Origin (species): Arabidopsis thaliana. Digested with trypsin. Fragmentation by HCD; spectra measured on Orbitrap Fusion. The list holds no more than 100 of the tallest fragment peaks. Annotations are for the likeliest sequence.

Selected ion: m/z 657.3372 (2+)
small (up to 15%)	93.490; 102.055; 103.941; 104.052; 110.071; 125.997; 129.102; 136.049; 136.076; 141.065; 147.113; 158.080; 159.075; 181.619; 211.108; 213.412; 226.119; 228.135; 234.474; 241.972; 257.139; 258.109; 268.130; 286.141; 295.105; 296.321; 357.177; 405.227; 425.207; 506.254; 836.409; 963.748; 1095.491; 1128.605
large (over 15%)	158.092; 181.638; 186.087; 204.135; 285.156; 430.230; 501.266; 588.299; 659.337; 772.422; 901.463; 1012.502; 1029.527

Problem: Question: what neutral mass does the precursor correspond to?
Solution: In daltons, 1312.660, from (m/z − 1.00728) × 2.

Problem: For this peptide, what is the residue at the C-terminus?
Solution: Lysine, symbol K.

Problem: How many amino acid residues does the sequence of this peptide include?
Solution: It has 13 residues.

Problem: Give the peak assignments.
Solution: 147.113 [y1 +K]; 204.135 [y2 +G]; 430.230 [y4 +PE]; 501.266 [y5 +A]; 588.299 [y6 +S]; 659.337 [y7 +A]; 772.422 [y8 +L]; 901.463 [y9 +E]; 1029.527 [y10 +Q]; 186.087 [b2 +NA]; 285.156 [b3 +V]; 129.102 [y1-H2O]; 286.141 [y6-NH3++]; 1012.502 [y10-NH3]; 268.130 [b3-NH3]; 158.092 [a2]; 141.065 [internal AS-H2O]; 159.075 [internal AS]; 228.135 [internal VQ]; 258.109 [internal QE]; 357.177 [internal VQE]; 102.055 [E immonium]

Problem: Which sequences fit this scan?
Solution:
* NAVQELASAPEGK | almost certain, 99%

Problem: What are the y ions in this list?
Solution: y1, y2, y4, y5, y6, y7, y8, y9 and y10.

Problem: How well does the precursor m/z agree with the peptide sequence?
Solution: Theoretical m/z 657.3384; mass error -1.9 ppm.

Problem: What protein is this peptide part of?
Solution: Protein ILITYHIA (ILA, F4I893), residues 471 to 483 (not unique: other genes encoding it, 3).